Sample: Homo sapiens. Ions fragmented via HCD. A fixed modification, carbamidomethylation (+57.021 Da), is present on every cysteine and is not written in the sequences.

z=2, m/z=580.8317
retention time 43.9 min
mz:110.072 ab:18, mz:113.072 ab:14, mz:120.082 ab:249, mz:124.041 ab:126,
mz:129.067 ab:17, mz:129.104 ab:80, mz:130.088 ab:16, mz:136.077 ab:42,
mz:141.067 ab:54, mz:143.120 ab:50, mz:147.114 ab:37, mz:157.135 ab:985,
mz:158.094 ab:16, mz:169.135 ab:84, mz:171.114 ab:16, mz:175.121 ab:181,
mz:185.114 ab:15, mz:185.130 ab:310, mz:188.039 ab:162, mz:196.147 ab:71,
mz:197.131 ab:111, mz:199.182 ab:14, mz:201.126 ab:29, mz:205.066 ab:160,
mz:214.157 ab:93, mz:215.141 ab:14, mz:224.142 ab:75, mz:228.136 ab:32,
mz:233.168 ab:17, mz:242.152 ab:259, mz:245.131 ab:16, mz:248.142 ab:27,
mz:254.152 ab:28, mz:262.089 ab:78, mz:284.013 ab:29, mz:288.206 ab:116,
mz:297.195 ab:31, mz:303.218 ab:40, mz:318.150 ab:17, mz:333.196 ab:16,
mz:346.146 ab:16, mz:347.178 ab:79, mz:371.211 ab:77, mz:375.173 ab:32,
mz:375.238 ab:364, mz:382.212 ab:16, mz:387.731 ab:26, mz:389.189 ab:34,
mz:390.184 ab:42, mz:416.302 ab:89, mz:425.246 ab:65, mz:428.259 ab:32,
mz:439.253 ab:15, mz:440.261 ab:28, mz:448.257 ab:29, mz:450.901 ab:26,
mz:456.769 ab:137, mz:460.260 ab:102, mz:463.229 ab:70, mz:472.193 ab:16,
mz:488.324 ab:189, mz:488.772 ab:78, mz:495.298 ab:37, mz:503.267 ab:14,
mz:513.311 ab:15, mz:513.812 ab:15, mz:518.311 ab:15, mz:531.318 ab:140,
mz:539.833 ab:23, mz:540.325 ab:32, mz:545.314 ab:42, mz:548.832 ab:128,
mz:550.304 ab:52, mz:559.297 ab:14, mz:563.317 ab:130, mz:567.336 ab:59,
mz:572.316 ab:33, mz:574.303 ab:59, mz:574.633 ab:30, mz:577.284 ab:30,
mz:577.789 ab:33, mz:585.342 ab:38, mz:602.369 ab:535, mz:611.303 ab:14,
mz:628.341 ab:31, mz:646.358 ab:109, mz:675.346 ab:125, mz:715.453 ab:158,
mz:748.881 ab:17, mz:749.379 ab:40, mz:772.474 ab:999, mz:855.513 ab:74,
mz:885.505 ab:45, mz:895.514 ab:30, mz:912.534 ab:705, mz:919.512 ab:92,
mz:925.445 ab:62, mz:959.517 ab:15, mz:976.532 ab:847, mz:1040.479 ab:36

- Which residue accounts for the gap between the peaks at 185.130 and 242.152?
  The observed gap, 57.022, agrees with the residue mass of glycine (G), 57.021.

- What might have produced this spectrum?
  - AIGM[Oxidation]GLNLSIR | 99%

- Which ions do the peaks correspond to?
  [(143.12, "int. IG-CO"), (157.14, "a2"), (158.09, "y1-NH3"), (171.11, "int. IG"), (175.12, "y1"), (185.13, "b2"), (201.13, "int. LS"), (205.07, "int. GM[Oxidation]"), (214.16, "a3"), (224.14, "b3-H2O"), (228.14, "int. LN"), (242.15, "b3"), (262.09, "int. GM[Oxidation]G"), (288.21, "y2"), (318.15, "int. IGM[Oxidation]"), (375.17, "int. IGM[Oxidation]G"), (375.24, "y3"), (382.21, "b5-CH4SO"), (389.19, "b4"), (428.26, "y8-CH4SO^2+"), (456.77, "y9-CH4SO^2+"), (460.26, "y8^2+"), (488.32, "y4"), (488.77, "y9^2+"), (495.30, "b6-CH4SO"), (513.31, "y10-CH4SO^2+"), (513.81, "y10-CH4SO^2+ iso1"), (545.31, "y10^2+"), (548.83, "parent-CH4SO^2+"), (559.30, "b6"), (572.32, "parent-NH3^2+"), (585.34, "y5-NH3"), (602.37, "y5"), (715.45, "y6"), (772.47, "y7"), (855.51, "y8-CH4SO"), (912.53, "y9-CH4SO"), (919.51, "y8"), (976.53, "y9")]

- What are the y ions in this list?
  y1, y2, y3, y4, y5, y6, y7, y8, y9 and y10.

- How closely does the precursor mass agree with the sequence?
  Calculated m/z 580.8264 implies an error of +9.1 ppm.

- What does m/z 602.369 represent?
  What appears at m/z 602.369 is y5, namely the last 5 residues (NLSIR), charge 1+.

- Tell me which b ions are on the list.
  b2, b3, b4 and b6.